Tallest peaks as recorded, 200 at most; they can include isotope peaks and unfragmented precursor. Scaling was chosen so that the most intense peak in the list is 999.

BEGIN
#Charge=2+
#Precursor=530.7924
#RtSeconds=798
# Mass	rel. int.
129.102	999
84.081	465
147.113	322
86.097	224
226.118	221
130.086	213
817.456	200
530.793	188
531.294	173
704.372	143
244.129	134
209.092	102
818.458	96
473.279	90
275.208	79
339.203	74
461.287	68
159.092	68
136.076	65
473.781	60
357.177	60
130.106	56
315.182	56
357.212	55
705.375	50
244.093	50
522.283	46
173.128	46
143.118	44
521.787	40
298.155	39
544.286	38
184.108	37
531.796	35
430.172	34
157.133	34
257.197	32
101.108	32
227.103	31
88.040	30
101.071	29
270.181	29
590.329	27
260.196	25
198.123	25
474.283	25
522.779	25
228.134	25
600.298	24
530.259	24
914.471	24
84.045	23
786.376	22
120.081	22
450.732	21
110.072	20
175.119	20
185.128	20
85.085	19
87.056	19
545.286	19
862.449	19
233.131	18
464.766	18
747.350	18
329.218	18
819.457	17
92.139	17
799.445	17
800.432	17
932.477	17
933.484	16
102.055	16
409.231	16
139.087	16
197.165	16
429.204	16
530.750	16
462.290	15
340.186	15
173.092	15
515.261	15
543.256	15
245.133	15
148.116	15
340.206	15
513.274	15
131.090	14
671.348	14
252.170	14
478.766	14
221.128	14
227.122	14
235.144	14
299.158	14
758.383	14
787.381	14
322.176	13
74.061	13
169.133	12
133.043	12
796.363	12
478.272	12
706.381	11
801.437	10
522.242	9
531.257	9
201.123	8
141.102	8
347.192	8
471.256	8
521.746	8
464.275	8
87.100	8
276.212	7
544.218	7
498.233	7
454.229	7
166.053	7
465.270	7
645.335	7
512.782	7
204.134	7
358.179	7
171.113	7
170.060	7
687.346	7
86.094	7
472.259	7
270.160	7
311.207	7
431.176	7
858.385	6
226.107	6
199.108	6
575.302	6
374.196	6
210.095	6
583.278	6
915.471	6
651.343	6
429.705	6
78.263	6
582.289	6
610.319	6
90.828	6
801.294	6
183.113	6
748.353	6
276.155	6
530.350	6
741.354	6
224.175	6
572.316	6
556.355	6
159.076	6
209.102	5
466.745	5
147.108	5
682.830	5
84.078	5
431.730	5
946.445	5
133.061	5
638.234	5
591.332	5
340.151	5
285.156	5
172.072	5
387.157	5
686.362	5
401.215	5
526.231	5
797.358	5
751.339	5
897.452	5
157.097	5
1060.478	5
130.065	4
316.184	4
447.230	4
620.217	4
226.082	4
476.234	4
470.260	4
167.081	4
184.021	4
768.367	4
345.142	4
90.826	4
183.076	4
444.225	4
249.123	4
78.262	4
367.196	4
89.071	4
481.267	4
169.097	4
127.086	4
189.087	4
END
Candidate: DKLNEWKK [0.99]
Mods: none; Chemical formula: C48H77N13O14; Calculated monoisotopic mass: 1059.5713 Da; Matched intensity: 77%; Protein match: YvlB/LiaX N-terminal domain-containing protein (Cthe_2130, A3DHA6); Precursor neutral mass: 1059.570 Da
Fragment ions:
129.102  y1-H2O
84.081  K-NH3 immonium
147.113  y1
86.097  L/I immonium
226.118  b2-H2O
130.086  y1-NH3
817.456  y6
530.793  p++
531.294  p++ M+1
704.372  y5
244.129  b2
818.458  y6 M+1
473.279  y7++
275.208  y2
339.203  b3-H2O
461.287  y3
159.092  W immonium
473.781  y7++ M+1
357.177  LNE internal
130.106  y1-H2O M+1
315.182  WK internal
357.212  b3
705.375  y5 M+1
244.093  NE internal
522.283  p-NH3++
521.787  p-H2O++
531.796  p++ M+2
430.172  NEW internal
257.197  y2-H2O
101.108  K immonium
227.103  b2-NH3
88.040  a1
590.329  y4
474.283  y7++ M+2
228.134  LN internal
600.298  b5
914.471  b7
84.045  E-H2O immonium
786.376  b6
85.085  K-NH3 immonium M+1
87.056  N immonium
464.766  y7-NH3++
329.218  a3
819.457  y6 M+2
799.445  y6-H2O
800.432  y6-NH3
102.055  E immonium
409.231  y6++
462.290  y3 M+1
340.186  b3-NH3
543.256  LNEW internal
245.133  b2 M+1
148.116  y1 M+1
340.206  b3-H2O M+1
131.090  y1-NH3 M+1
227.122  b2-H2O M+1
758.383  a6
787.381  b6 M+1
706.381  y5 M+2
801.437  y6-NH3 M+1
471.256  b4
464.275  y7-H2O++
87.100  L/I immonium M+1
276.212  y2 M+1
454.229  b4-NH3
465.270  y7-NH3++ M+1
358.179  LNE internal M+1
687.346  y5-NH3
431.176  NEW internal M+1
583.278  b5-NH3
915.471  b7 M+1
582.289  b5-H2O
572.316  y4-H2O
591.332  y4 M+1
686.362  y5-H2O
897.452  b7-NH3
316.184  WK internal M+1
226.082  NE-H2O internal
768.367  b6-H2O
444.225  EWK internal
Probably mixed in: GLNETPSANR (2+), giving b2 171.113, y1 175.119, b3 285.156, y4 447.230, y5 544.286, y6 645.335

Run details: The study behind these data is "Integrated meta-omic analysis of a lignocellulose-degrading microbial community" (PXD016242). Conditions of this sample: organism: SEM1b microbial consortium (Ruminiclostridium thermocellum, Coprothermobacter proteolyticus, Methanothermobacter thermautotrophicus and others); material: cells from culture; medium: spruce cellulose medium; time: 23 h. Proteolysis was carried out with trypsin. Acquisition: HCD on Q Exactive.